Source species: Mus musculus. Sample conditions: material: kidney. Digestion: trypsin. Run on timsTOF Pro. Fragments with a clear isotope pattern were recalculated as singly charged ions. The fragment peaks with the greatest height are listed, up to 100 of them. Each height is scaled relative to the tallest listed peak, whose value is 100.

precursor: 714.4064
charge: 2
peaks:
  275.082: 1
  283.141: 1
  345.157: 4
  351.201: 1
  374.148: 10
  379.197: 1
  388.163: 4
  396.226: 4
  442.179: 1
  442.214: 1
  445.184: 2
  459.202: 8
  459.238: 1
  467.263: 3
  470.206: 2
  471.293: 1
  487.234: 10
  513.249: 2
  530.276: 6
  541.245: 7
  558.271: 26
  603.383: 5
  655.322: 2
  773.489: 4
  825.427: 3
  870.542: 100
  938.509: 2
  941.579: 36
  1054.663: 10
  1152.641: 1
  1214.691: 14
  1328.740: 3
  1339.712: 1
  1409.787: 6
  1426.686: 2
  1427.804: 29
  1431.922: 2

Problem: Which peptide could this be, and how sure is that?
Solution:
1) VNC[+57.0215]LAPGLIK[+86.0368]TR | 0.90

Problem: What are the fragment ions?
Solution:
870.542  y7
941.579  y8
1427.804  precursor
558.271  b5
1214.691  y10
374.148  b3
1054.663  y9
487.234  b4
459.202  internal-NC[+57.0215]LA
541.245  b5-NH3
530.276  a5
603.383  y4
388.163  internal-NC[+57.0215]L
345.157  internal-C[+57.0215]LA
773.489  y6
825.427  b8
1328.740  y11
938.509  b9
470.206  b4-NH3
655.322  b6
1152.641  b10
471.293  y8 2+
275.082  internal-NC[+57.0215]
442.214  internal-C[+57.0215]LAP
459.238  a4

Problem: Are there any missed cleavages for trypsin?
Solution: The peptide contains none.